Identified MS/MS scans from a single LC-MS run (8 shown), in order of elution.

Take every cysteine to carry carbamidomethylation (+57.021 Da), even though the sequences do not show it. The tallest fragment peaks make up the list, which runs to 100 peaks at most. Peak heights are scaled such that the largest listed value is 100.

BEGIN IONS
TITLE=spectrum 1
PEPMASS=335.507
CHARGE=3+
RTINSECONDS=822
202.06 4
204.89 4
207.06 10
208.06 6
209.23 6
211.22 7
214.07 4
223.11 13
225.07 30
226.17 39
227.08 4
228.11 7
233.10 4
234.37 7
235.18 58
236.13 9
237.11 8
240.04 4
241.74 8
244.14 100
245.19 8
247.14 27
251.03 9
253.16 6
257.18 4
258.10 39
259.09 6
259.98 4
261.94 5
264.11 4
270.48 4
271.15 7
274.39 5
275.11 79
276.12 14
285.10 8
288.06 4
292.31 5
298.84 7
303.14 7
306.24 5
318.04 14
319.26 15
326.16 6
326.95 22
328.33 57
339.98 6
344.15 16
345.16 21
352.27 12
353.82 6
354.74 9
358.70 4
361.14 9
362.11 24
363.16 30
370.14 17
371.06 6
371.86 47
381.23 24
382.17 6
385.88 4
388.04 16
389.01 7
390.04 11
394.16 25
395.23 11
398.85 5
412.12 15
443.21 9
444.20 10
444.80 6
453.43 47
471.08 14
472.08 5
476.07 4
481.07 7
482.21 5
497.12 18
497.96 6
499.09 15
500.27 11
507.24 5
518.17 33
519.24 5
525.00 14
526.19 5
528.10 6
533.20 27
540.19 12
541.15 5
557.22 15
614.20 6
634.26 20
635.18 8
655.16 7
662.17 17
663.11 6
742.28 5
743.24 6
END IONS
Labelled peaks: y_2-H2O = 226.17, a_2 = 235.18, y_2 = 244.14, y_5^2+ = 328.33, y_3-H2O = 363.16, y_6^2+ = 371.86, y_3 or b_6^2+ = 381.23, y_7^2+ = 453.43, y_4 = 518.17, y_4 13C = 519.24, y_6 = 742.28
Best match: VYSHHHPK, 0.99
Calculated mass: 1003.4988 Da | Source protein: Putative amidohydrolase YhaA (yhaA, O07598) | Organism: Bacillus subtilis

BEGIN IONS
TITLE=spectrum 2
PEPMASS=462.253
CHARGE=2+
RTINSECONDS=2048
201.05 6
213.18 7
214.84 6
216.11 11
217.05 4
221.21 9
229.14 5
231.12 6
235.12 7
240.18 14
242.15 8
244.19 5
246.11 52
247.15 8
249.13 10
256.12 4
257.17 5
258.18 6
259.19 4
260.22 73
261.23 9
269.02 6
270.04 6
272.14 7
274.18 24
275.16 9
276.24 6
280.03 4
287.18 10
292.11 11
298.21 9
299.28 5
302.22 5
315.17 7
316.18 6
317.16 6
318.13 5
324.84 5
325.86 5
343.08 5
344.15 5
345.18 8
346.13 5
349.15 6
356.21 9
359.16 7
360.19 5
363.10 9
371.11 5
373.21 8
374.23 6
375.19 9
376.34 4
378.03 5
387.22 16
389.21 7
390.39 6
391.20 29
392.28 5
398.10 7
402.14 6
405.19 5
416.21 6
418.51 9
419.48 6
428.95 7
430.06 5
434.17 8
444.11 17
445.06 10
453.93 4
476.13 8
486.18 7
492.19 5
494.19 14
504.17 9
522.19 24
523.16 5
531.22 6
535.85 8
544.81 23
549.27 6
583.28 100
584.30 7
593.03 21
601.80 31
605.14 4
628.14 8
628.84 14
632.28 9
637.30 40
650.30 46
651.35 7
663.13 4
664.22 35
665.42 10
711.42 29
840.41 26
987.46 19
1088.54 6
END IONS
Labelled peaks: y_2-H2O = 242.15, a_2 = 246.11, b_2-H2O = 256.12, y_2 = 260.22, b_2 = 274.18, y_3 = 375.19, b_3 = 402.14, y_4-H2O = 504.17, y_4 = 522.19, y_4 13C = 523.16, b_4-H2O = 531.22, b_4 = 549.27, y_5-H2O = 632.28, y_5 = 650.30, y_5 13C = 651.35, b_5 = 664.22, b_5 13C = 665.42
Best match: SWKFDIK, 0.99
Calculated mass: 922.4913 Da | Source protein: NH(3)-dependent NAD(+) synthetase (nadE, P08164) | Organism: Bacillus subtilis

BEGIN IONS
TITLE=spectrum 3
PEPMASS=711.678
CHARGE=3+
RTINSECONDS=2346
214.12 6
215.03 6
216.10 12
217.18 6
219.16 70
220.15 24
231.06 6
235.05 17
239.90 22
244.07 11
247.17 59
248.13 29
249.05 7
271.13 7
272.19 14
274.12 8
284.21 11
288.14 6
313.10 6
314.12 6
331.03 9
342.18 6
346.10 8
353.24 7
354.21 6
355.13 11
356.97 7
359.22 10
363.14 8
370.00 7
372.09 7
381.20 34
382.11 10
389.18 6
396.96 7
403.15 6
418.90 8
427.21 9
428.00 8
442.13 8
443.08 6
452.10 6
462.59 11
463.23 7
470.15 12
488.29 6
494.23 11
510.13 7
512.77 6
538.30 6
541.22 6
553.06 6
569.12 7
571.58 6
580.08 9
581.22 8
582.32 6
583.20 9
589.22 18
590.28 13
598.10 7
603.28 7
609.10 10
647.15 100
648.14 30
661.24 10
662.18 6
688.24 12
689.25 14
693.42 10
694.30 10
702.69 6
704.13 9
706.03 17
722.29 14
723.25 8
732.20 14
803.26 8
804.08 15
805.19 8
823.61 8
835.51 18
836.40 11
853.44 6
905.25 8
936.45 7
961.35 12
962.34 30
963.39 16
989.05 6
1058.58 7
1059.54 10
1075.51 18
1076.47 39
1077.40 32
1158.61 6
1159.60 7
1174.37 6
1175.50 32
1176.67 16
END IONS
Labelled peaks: y_3^2+ = 239.90, a_2 = 244.07, b_2 = 272.19, y_6^2+ = 427.21, b_5 = 661.24, b_12^2+ = 689.25, precursor-H2O^3+ = 706.03, b_6 = 732.20, y_6-H2O = 835.51, y_6-H2O 13C = 836.40, y_6 = 853.44, y_16^2+ = 989.05
Best match: RDIFEAYQGEAPYDRFR, 0.90
Calculated mass: 2132.0076 Da | Source protein: Uncharacterized aminotransferase YhxA (yhxA, P33189) | Organism: Bacillus subtilis

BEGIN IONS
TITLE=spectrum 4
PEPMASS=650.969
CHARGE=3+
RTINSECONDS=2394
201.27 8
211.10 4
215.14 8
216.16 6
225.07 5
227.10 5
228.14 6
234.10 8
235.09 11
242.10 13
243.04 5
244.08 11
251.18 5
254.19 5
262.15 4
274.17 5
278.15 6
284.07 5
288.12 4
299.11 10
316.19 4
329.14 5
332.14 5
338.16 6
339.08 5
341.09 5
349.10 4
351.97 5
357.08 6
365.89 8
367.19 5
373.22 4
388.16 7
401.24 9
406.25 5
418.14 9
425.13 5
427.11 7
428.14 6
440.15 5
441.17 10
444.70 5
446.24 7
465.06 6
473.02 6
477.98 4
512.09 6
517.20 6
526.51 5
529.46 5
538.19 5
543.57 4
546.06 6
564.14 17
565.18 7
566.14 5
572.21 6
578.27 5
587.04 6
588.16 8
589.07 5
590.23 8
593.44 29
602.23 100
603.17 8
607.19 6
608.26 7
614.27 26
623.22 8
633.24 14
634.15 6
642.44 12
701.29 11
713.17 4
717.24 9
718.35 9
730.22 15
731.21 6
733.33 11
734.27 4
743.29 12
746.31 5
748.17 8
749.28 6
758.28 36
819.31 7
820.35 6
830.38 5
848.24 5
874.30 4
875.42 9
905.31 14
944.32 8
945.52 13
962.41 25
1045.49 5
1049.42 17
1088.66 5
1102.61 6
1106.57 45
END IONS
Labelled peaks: b_2 = 235.09, y_2 = 278.15, b_8-H2O^2+ = 401.24, y_3 = 441.17, b_5 = 564.14, b_5 13C = 565.18, y_4 = 588.16, y_10-H2O^2+ = 593.44, y_10^2+ = 602.23, a_6 = 633.24, y_5 = 717.24, b_7-H2O = 730.22, b_7-H2O 13C = 731.21, b_7 = 748.17, b_8 = 819.31, y_6 = 830.38, y_7 = 944.32, y_8 = 1045.49
Best match: HPDVDPSASTNIEFYMK, 0.99
Calculated mass: 1949.8829 Da | Source protein: N-acetyl-S-alkylcysteine sulfoxide monooxygenase (cmoJ, O34974) | Organism: Bacillus subtilis

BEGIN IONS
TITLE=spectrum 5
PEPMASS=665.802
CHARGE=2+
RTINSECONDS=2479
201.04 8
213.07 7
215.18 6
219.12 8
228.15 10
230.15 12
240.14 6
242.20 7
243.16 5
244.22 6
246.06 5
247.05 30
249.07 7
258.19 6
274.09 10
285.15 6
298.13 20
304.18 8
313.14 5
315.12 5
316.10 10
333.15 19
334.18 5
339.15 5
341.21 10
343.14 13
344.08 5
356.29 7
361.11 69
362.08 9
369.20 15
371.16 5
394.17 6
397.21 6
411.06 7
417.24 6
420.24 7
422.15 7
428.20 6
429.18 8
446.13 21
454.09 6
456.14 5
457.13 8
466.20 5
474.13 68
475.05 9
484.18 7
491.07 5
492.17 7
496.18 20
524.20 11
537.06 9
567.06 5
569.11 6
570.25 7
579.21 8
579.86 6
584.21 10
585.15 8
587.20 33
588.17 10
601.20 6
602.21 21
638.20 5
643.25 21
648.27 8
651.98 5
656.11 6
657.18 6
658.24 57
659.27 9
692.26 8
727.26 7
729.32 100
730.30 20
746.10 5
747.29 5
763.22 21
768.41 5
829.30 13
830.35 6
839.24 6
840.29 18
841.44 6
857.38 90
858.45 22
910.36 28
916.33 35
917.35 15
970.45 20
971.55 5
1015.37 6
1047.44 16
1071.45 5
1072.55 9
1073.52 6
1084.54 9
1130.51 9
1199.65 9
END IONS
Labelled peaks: b_2 = 201.04, y_2-H2O = 258.19, b_3-H2O = 298.13, y_3-H2O = 315.12, b_3 = 316.10, y_3 = 333.15, b_4-H2O = 397.21, a_5 = 474.13, b_5-H2O = 484.18, y_4 = 496.18, y_10^2+ = 601.20, y_5 = 643.25, y_6 = 829.30, y_6 13C = 830.35, y_7 = 916.33, y_7 13C = 917.35, y_8 = 1015.37, y_9 = 1130.51
Best match: EADVSWFYGEK, 0.90
Calculated mass: 1329.5877 Da | Source protein: Putative peptidyl-prolyl cis-trans isomerase YacD (yacD, P37566) | Organism: Bacillus subtilis

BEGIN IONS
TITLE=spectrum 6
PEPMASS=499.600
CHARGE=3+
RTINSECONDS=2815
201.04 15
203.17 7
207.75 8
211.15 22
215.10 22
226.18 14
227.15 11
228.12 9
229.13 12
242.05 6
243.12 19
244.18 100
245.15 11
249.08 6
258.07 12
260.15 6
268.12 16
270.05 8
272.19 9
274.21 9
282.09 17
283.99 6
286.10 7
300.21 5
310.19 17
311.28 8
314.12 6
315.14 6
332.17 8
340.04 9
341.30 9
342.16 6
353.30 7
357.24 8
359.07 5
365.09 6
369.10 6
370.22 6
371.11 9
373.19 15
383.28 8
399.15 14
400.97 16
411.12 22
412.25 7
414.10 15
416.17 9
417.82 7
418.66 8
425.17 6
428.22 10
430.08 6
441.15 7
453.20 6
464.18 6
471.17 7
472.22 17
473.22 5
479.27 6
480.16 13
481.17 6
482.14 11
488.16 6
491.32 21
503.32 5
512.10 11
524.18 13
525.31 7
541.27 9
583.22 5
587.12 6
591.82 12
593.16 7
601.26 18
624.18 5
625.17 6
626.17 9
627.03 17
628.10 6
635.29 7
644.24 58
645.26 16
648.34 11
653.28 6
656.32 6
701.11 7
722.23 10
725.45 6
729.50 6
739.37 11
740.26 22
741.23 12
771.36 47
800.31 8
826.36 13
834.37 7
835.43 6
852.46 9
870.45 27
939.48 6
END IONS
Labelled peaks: a_2 = 215.10, b_2 = 243.12, y_2 = 244.18, b_3 = 340.04, y_3 = 359.07, b_4 = 453.20, y_4 = 472.22, y_4 13C = 473.22, b_5 = 524.18, y_5 = 587.12, b_6-H2O = 635.29, y_6 = 644.24, y_6 13C = 645.26, b_6 = 653.28, b_7 = 740.26, b_7 13C = 741.23
Best match: IEPIAESLGDLDPK, 0.99
Calculated mass: 1495.7770 Da | Source protein: Iron uptake system component EfeM (efeM, P39596) | Organism: Bacillus subtilis

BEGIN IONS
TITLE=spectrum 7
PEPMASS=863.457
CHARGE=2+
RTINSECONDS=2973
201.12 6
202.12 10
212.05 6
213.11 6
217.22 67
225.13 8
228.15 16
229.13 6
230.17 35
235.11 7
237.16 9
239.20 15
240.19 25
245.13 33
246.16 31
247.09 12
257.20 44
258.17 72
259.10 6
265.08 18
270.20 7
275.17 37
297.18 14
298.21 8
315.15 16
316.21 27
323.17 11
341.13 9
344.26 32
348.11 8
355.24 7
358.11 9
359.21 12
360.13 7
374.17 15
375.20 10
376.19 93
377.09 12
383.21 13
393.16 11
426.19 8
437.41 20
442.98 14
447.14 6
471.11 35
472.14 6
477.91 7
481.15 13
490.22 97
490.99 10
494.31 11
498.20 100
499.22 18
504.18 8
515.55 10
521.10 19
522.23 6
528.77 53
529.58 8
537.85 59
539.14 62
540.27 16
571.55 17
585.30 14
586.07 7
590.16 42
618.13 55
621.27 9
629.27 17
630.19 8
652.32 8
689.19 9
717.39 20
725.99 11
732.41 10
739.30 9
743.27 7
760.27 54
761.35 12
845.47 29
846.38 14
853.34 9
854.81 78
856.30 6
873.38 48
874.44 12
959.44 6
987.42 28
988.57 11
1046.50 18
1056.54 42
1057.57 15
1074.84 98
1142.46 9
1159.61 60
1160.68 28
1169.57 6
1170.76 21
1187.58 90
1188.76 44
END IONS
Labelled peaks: b_2 = 270.20, y_2 = 275.17, a_3 = 355.24, y_3-H2O = 358.11, y_3 = 376.19, y_3 13C = 377.09, b_3 = 383.21, b_4-NH3 = 481.15, b_4 = 498.20, b_4 13C = 499.22, b_9^2+ = 537.85, y_4 = 539.14, y_4 13C = 540.27, b_5 = 629.27, b_5 13C = 630.19, y_5 = 652.32, a_6 = 732.41, y_6 = 739.30, b_6-NH3 = 743.27, b_6 = 760.27, b_6 13C = 761.35, y_7 = 853.34, b_7-NH3 = 856.30, b_7 = 873.38, b_7 13C = 874.44, a_8 = 959.44, b_8 = 987.42, b_8 13C = 988.57, a_9 = 1046.50, b_10-H2O = 1169.57, b_10 = 1187.58, b_10 13C = 1188.76
Best match: RLLDMMINSIYTQK, 0.99
Calculated mass: 1724.8953 Da | Source protein: Chaperone protein HtpG (htpG, P46208) | Organism: Bacillus subtilis

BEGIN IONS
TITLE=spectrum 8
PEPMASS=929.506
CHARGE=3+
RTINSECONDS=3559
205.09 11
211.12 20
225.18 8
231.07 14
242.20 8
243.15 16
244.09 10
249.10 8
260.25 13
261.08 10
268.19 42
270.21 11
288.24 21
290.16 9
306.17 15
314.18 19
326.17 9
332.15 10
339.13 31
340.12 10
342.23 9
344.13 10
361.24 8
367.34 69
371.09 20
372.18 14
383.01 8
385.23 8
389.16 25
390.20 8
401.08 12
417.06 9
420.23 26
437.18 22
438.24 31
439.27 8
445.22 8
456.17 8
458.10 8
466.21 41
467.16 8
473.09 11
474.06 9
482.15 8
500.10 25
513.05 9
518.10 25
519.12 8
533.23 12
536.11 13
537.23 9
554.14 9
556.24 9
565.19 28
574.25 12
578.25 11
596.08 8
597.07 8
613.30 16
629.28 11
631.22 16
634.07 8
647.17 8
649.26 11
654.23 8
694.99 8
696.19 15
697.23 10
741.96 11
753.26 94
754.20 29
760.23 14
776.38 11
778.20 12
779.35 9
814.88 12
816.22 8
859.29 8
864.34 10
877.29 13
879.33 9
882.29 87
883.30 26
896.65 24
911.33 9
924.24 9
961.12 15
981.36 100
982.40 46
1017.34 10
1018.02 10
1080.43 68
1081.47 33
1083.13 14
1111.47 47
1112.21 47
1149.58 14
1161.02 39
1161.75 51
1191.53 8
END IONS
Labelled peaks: y_2-H2O = 242.20, y_2 = 260.25, b_4 = 367.34, y_3 = 420.23, b_5 = 466.21, b_5 13C = 467.16, y_4 = 533.23, b_6 = 565.19, y_11^2+ = 596.08, y_5 = 634.07, b_14^2+ = 741.96, b_8 = 753.26, b_8 13C = 754.20, y_7 = 776.38, y_15^2+ = 814.88, y_16^2+ = 879.33, y_17^2+ = 961.12, y_19^2+ = 1083.13, y_20^2+ = 1111.47, y_21^2+ = 1161.02
Best match: VPLGVVGMIYEARPNVTVDAATLCLK, 0.99
Calculated mass: 2785.4870 Da | Source protein: Gamma-glutamyl phosphate reductase (proA, P39821) | Organism: Bacillus subtilis

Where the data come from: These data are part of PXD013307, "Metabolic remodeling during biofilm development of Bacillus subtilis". Source species: Bacillus subtilis subsp. subtilis NCIB 3610 = ATCC 6051 = DSM 10. Conditions of this sample: strain: NCIB 3610; material: pellicle biofilm cells; time: 28 h. The proteins were cleaved with trypsin. Dissociation method: HCD. MS2 resolution: low (0.5 m/z tolerance).